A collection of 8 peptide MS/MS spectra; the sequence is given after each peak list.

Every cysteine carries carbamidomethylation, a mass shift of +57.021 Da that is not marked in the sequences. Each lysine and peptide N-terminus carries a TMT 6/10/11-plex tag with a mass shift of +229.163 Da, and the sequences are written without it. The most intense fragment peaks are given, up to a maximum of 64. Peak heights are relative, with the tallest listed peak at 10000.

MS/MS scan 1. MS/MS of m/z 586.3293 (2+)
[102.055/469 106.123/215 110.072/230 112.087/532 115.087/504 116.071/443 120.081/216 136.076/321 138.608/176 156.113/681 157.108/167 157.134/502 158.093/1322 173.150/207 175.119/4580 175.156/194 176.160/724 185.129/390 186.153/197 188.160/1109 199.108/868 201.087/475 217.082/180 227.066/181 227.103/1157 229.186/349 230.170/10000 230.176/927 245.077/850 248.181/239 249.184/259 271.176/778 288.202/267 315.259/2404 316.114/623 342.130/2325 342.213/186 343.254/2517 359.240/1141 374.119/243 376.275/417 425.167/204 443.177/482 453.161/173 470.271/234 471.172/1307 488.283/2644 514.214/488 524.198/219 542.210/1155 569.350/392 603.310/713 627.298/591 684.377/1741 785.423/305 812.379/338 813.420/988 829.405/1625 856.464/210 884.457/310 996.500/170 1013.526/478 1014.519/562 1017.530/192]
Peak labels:
- 175.119: y1
- 288.202: y2
- 359.240: y3
- 488.283: y4
- 603.310: y5
- 829.405: y7
- 343.254: b1
- 569.350: b3
- 684.377: b4
- 813.420: b5
- 884.457: b6
- 157.108: y1-H2O
- 158.093: y1-NH3
- 271.176: y2-NH3
- 342.213: y3-NH3
- 470.271: y4-H2O
- 812.379: y7-NH3
- 315.259: a1
- 785.423: a5
- 856.464: a6
- 157.134: int. AL-CO
- 185.129: int. AL
- 199.108: int. PE-CO
- 201.087: int. EA
- 217.082: int. ED-CO
- 227.066: int. ED-H2O
- 227.103: int. PE
- 245.077: int. ED
- 316.114: int. DEA
- 342.130: int. PED
- 374.119: int. EDE
- 471.172: int. PEDE
- 542.210: int. PEDEA
- 102.055: imm E
- 112.087: imm R-NH3
- 230.170: intact tag
Call: LPEDEALR (99%)
Calculated mass: 1170.6447 Da
Share of listed intensity explained: 80%
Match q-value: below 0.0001
Protein's organism: Drosophila melanogaster
Order not shown by the fragments: P2-E3

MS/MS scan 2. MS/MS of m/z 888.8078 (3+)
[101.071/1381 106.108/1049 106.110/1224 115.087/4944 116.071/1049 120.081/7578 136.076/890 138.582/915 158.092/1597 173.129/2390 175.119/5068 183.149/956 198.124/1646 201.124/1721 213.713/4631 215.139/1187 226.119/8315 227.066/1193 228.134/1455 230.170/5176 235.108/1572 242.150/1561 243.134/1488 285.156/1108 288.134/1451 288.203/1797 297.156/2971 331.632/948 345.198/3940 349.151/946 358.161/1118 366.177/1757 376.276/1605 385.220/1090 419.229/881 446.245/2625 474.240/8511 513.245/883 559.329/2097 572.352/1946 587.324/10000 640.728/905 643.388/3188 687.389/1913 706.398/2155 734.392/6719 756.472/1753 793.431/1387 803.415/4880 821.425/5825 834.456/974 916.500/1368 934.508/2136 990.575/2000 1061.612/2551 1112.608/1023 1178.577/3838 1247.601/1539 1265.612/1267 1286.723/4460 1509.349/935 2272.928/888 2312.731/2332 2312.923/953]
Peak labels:
- 175.119: y1
- 288.203: y2
- 572.352: y5
- 643.388: y6
- 756.472: y7
- 990.575: y9
- 1061.612: y10
- 1286.723: y12
- 345.198: b1
- 474.240: b2
- 587.324: b3
- 734.392: b4
- 821.425: b5
- 934.508: b6
- 1178.577: b8
- 1265.612: b9
- 158.092: y1-NH3
- 385.220: y3-NH3
- 803.415: b5-H2O
- 916.500: b6-H2O
- 1247.601: b9-H2O
- 446.245: a2
- 559.329: a3
- 706.398: a4
- 793.431: a5
- 173.129: int. SL-CO
- 198.124: int. PQ-CO
- 201.124: int. SL
- 215.139: int. EL-CO
- 226.119: int. PQ
- 228.134: int. LN
- 235.108: int. FS
- 242.150: int. IAG
- 243.134: int. EL
- 285.156: int. GLN
- 297.156: int. PQA
- 358.161: int. LED
- 419.229: int. ASFI
- 101.071: imm Q
- 120.081: imm F
- 230.170: intact tag
Call: DELFSLEDSLPQASFIAGLNLR (99%)
Calculated mass: 2663.4009 Da
Share of listed intensity explained: 78%
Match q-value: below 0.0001
Protein's organism: Drosophila melanogaster
Order not shown by the fragments: E7-D8, P11-Q12, S14-F15, G18-N20

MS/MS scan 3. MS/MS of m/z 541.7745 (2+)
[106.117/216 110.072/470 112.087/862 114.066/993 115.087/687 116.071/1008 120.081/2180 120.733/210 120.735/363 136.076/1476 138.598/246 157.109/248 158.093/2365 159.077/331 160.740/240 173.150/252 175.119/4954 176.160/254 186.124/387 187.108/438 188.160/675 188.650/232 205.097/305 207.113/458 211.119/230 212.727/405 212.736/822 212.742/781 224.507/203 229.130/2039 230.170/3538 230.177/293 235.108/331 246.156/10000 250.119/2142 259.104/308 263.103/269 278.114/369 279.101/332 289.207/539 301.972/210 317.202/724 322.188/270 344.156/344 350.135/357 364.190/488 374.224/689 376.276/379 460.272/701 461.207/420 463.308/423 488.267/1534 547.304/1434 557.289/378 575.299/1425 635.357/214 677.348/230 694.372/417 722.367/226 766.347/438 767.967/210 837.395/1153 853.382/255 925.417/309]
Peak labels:
- 175.119: y1
- 246.156: y2
- 766.347: y7
- 317.202: b1
- 374.224: b2
- 488.267: b3
- 575.299: b4
- 722.367: b5
- 837.395: b6
- 157.109: y1-H2O
- 158.093: y1-NH3
- 229.130: y2-NH3
- 344.156: y3-NH3
- 557.289: b4-H2O
- 289.207: a1
- 460.272: a3
- 547.304: a4
- 694.372: a5
- 207.113: int. SF-CO
- 235.108: int. SF
- 259.104: int. GNS
- 263.103: int. FD
- 350.135: int. SFD
- 112.087: imm R-NH3
- 120.081: imm F
- 230.170: intact tag
Call: SGNSFDAR (99%)
Calculated mass: 1081.5355 Da
Share of listed intensity explained: 68%
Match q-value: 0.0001
Protein's organism: Drosophila melanogaster
Order not shown by the fragments: none

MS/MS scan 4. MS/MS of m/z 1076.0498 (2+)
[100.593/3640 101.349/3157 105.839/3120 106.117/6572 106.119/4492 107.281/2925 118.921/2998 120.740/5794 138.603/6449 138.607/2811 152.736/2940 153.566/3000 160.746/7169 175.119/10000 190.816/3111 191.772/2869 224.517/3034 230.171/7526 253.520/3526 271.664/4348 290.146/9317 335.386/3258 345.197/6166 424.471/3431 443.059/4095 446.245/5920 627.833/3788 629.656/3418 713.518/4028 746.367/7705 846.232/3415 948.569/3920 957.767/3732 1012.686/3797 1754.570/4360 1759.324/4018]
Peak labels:
- 175.119: y1
- 290.146: y2
- 345.197: b1
- 446.245: b2
- 746.367: b4
- 230.171: intact tag
Call: DTWNLLLDFATNIDDR (90%)
Calculated mass: 2150.0847 Da
Share of listed intensity explained: 28%
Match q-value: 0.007
Order not shown by the fragments: W3-N4, L5-D14

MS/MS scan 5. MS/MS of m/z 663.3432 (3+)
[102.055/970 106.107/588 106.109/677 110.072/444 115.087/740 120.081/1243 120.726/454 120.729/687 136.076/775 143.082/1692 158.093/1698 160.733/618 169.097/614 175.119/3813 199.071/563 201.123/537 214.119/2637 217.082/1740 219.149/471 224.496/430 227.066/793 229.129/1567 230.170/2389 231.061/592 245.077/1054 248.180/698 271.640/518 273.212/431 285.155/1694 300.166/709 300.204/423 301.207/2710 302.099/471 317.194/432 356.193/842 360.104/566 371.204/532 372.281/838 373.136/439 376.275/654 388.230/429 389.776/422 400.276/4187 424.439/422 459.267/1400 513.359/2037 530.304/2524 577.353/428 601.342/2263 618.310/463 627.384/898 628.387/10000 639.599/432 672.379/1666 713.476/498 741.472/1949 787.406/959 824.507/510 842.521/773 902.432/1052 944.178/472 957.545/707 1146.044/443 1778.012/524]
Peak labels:
- 175.119: y1
- 317.194: y3
- 388.230: y4
- 459.267: y5
- 530.304: y6
- 601.342: y7
- 672.379: y8
- 787.406: y9
- 902.432: y10
- 301.207: b1
- 400.276: b2
- 513.359: b3
- 628.387: b4
- 741.472: b5
- 842.521: b6
- 957.545: b7
- 158.093: y1-NH3
- 229.129: y2-NH3
- 300.166: y3-NH3
- 371.204: y4-NH3
- 824.507: b6-H2O
- 273.212: a1
- 372.281: a2
- 713.476: a5
- 115.087: int. AA-CO
- 143.082: int. AA
- 199.071: int. TD-H2O
- 214.119: int. AAA
- 217.082: int. TD
- 227.066: int. DE-H2O
- 231.061: int. DD
- 245.077: int. DE
- 285.155: int. AAAA
- 302.099: int. DDA
- 360.104: int. DED
- 373.136: int. DDAA
- 102.055: imm E
- 230.170: intact tag
Call: AVIDLTDEDDAAAAAAAR (99%)
Calculated mass: 1987.0061 Da
Share of listed intensity explained: 80%
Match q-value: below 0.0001
Protein's organism: Drosophila melanogaster
Order not shown by the fragments: none

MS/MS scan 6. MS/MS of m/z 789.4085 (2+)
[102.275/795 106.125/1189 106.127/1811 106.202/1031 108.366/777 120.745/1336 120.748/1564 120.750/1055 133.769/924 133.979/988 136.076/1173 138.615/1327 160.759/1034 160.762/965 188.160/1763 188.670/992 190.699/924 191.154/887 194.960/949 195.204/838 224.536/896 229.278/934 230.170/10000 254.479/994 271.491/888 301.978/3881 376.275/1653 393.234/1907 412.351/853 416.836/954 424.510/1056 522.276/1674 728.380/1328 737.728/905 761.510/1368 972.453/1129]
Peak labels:
- 376.275: y1
- 393.234: b1
- 522.276: b2
- 972.453: b6
- 136.076: imm Y
- 230.170: intact tag
Call: YESFTDTEK (90%)
Calculated mass: 1576.8026 Da
Share of listed intensity explained: 33%
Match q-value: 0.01
Order not shown by the fragments: S3-D6, T7-E8

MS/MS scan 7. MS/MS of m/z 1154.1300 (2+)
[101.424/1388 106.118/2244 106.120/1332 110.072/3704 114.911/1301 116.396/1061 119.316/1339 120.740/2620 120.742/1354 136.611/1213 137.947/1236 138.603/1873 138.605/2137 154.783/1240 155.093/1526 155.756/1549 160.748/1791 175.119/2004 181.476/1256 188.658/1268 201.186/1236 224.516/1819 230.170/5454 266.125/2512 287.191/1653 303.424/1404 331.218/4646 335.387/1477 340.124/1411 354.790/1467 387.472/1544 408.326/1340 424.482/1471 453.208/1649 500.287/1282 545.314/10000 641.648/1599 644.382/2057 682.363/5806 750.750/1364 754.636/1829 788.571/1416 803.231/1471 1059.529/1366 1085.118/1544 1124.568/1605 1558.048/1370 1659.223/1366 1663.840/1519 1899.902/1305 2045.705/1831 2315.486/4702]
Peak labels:
- 175.119: y1
- 682.363: y5
- 331.218: b1
- 545.314: b3
- 644.382: b4
- 110.072: imm H
- 230.170: intact tag
Call: TVDVLINGAGILDDHQIER (90%)
Calculated mass: 2306.2433 Da
Share of listed intensity explained: 32%
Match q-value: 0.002
Order not shown by the fragments: V2-D3, L5-D14, H15-E18

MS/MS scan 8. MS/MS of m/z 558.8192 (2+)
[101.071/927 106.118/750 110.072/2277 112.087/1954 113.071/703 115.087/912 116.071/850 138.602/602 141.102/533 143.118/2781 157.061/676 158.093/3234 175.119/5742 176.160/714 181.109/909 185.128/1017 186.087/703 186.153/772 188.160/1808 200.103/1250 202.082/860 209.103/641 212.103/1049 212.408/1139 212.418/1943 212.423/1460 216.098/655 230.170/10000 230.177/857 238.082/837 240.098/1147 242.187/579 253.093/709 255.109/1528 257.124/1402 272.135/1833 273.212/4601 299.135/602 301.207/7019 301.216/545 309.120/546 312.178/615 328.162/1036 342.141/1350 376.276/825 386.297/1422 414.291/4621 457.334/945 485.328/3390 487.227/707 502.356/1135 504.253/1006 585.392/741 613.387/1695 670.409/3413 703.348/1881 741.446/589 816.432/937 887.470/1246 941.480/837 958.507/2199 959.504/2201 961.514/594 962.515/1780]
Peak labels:
- 175.119: y1
- 504.253: y5
- 703.348: y7
- 816.432: y8
- 301.207: b1
- 414.291: b2
- 485.328: b3
- 613.387: b4
- 670.409: b5
- 741.446: b6
- 158.093: y1-NH3
- 272.135: y2-NH3
- 487.227: y5-NH3
- 273.212: a1
- 386.297: a2
- 457.334: a3
- 585.392: a4
- 185.128: int. IA
- 186.087: int. QG
- 200.103: int. AQ
- 202.082: int. SN
- 216.098: int. GAS
- 257.124: int. AQG
- 328.162: int. AQGA
- 101.071: imm Q
- 112.087: imm R-NH3
- 230.170: intact tag
Call: AIAQGASNR (99%)
Calculated mass: 1115.6250 Da
Share of listed intensity explained: 61%
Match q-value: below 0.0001
Order not shown by the fragments: S7-N8

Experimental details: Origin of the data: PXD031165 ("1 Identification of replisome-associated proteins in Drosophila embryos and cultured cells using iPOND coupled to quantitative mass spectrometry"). Derived from Drosophila melanogaster. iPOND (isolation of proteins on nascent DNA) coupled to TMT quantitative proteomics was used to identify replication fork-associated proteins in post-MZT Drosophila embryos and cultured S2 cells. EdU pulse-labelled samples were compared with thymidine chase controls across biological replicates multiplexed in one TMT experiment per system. Experimental condition: material: whole embryos; time: 3-5 h after egg laying (post-MZT); extract: iPOND streptavidin pull-down of EdU-labelled nascent chromatin; multiplexed conditions: EdU pulse and thymidine chase replicates. Protease: trypsin. The experiment used HCD for fragmentation.